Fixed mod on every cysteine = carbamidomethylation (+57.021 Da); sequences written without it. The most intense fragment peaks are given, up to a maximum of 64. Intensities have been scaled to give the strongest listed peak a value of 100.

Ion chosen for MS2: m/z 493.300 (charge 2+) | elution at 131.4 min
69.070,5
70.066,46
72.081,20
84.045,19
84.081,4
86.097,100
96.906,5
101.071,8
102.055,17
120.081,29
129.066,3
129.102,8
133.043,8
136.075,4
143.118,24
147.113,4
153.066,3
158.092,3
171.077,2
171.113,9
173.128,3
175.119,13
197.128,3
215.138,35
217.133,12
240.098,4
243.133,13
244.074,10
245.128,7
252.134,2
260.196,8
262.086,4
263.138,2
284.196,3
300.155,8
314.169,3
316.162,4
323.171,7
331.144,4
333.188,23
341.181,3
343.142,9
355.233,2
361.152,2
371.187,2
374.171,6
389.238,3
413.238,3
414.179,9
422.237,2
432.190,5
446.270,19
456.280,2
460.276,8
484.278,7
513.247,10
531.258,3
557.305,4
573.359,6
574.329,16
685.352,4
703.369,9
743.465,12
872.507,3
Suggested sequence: IEGLIAELK, secure, 99%
Modifications: none
Molecular formula: C45H80N10O14
Matched intensity: 40%
Backbone bonds with an ion: 8 of 8
Precursor neutral mass: 984.585 Da
Assignments:
69.070,5 (?)
70.066,46 (?)
72.081,20 (?)
84.045,19 (Imm-E-H2O)
84.081,4 (Imm-K-NH3)
86.097,100 (Imm-L/I)
96.906,5 (?)
101.071,8 (?)
102.055,17 (Imm-E)
120.081,29 (?)
129.066,3 (?)
129.102,8 (y1-H2O)
133.043,8 (?)
136.075,4 (?)
143.118,24 (?)
147.113,4 (y1)
153.066,3 (?)
158.092,3 (?)
171.077,2 (?)
171.113,9 (?)
173.128,3 (?)
175.119,13 (?)
197.128,3 (?)
215.138,35 (a2)
217.133,12 (?)
240.098,4 (?)
243.133,13 (b2)
244.074,10 (?)
245.128,7 (?)
252.134,2 (?)
260.196,8 (y2)
262.086,4 (?)
263.138,2 (?)
284.196,3 (GLI internal)
300.155,8 (b3)
314.169,3 (IAE internal)
316.162,4 (?)
323.171,7 (?)
331.144,4 (?)
333.188,23 (?)
341.181,3 (?)
343.142,9 (?)
355.233,2 (GLIA internal)
361.152,2 (?)
371.187,2 (?)
374.171,6 (?)
389.238,3 (y3)
413.238,3 (b4)
414.179,9 (?)
422.237,2 (?)
432.190,5 (?)
446.270,19 (?)
456.280,2 (?)
460.276,8 (y4)
484.278,7 (?)
513.247,10 (?)
531.258,3 (?)
557.305,4 (?)
573.359,6 (y5)
574.329,16 (?)
685.352,4 (?)
703.369,9 (?)
743.465,12 (y7)
872.507,3 (y8)

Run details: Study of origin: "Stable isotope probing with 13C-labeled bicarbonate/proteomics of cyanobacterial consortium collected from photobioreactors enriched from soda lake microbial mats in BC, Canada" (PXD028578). Source organism: Phormidium sp. OSCR. Conditions of this sample: material: cell pellet; treatment: 13C-bicarbonate (2% 13C); setting: stirred photobioreactor, 16:8 h light:dark. The protein sample was treated with trypsin for digestion. Mass spectrometer Q Exactive, fragmentation HCD.